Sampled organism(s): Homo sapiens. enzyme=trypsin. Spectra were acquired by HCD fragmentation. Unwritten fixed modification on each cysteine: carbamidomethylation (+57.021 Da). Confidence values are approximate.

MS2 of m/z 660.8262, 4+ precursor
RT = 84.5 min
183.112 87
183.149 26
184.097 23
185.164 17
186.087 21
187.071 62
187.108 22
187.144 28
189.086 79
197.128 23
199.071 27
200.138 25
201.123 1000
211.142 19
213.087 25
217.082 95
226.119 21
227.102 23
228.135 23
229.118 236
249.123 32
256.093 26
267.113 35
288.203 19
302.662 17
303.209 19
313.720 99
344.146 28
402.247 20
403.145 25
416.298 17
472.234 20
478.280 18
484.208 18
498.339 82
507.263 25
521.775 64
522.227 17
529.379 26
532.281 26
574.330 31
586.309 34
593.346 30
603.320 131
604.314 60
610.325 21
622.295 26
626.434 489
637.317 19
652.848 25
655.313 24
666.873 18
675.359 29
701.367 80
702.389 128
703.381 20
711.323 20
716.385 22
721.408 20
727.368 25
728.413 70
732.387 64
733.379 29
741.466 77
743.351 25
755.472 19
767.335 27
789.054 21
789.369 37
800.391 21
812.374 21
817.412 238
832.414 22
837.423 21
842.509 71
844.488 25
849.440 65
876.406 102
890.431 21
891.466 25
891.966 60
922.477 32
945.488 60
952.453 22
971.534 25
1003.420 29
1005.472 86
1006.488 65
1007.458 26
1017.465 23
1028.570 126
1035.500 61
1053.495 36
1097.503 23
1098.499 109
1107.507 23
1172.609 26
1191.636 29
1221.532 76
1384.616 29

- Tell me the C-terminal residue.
  Lysine (K)

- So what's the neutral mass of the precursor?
  Mass (neutral) 2639.276 Da, computed as (m/z − 1.00728) × 4.

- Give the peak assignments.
  183.149  int PL-CO
187.071  int GE
189.086  int DT-CO
199.071  int DT-H2O
200.138  y3-NH3(2+)
201.123  a2
211.142  int PL
213.087  int DP
217.082  int DT
229.118  b2
303.209  y2
313.720  y5(2+)
344.146  b3
403.145  int DTGE
416.298  y3
484.208  b5-H2O
529.379  y4
626.434  y5
741.466  y6
842.509  y7
891.466  y15(2+)
1028.570  y9
1098.499  b10-H2O
1191.636  y10

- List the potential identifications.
  DLDTGEEVTRDFAYGETDPLIRK (prob. 99%)

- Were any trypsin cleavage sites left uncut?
  2; cleavage was missed after R10 and R22.

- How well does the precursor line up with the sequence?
  Calculated m/z 660.8251 implies an error of +1.6 ppm.

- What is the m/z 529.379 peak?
  The peak at m/z 529.379 is assigned to y4, which represents the last 4 residues (LIRK), charge 1+.